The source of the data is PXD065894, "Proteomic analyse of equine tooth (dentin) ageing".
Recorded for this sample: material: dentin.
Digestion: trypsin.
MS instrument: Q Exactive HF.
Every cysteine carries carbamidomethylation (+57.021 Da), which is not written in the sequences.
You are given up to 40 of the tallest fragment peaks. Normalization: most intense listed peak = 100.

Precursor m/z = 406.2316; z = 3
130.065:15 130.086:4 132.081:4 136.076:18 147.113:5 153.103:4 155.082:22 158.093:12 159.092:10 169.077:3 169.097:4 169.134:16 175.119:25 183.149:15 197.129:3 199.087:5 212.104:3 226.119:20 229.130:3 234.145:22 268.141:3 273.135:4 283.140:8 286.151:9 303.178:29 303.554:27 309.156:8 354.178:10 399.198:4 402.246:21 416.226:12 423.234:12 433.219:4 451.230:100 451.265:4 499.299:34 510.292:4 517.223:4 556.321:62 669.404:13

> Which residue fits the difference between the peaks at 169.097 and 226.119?
The separation is 57.022, consistent with glycine (G) at residue mass 57.021.

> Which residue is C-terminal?
Arginine, i.e. R.

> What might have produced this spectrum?
PAGPAGPIGPVGAR
Probability: 99%

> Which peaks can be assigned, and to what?
451.230,b6
556.321,y6
499.299,y5
303.178,y3
175.119,y1
155.082,internal-GP
402.246,y4
226.119,b3
169.134,internal-PV-CO
669.404,y7
158.093,y1-NH3
423.234,a6
286.151,y3-NH3
283.140,internal-GPAG
169.097,b2
433.219,b6-H2O
229.130,y2-NH3
197.129,internal-PV

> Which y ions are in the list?
y1, y3, y4, y5, y6 and y7.